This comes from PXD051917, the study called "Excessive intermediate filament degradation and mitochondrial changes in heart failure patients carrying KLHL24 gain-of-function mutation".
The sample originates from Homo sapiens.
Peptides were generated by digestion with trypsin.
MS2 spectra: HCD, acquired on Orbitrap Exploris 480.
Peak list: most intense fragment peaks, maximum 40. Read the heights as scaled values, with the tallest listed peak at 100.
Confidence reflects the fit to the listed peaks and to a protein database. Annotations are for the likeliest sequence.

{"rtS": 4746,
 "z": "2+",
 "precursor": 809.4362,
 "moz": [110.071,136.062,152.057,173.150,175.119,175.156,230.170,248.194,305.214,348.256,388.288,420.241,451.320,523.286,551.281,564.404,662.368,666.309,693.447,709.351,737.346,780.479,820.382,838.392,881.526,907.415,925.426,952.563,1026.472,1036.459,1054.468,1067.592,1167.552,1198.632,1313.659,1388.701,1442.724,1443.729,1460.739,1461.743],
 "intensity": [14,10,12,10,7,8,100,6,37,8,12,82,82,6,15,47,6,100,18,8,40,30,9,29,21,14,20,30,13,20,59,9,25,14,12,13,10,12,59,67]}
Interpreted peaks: {"305.21": "whole tag", "420.24": "b1", "451.32": "y1", "523.29": "a2", "551.28": "b2", "564.40": "y2", "666.31": "b3", "693.45": "y3", "709.35": "a4", "737.35": "b4", "780.48": "y4", "820.38": "b5-H2O", "838.39": "b5", "881.53": "y5", "907.42": "b6-H2O", "925.43": "b6", "952.56": "y6", "1026.47": "a7", "1036.46": "b7-H2O", "1054.47": "b7", "1067.59": "y7", "1167.55": "b8", "1198.63": "y8"}
Peptide call: [TMTpro]-DMDATSELK[TMTpro], very high, 99%
Mods: a TMTpro tag on the N-terminus and a TMTpro tag on K9 | Theoretical neutral mass: 1616.8577 Da | Explained intensity: 67% | Backbone bonds with an ion: 8 of 8 | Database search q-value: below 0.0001 | Protein match: ER membrane protein complex subunit 5 (MMGT1, Q8N4V1)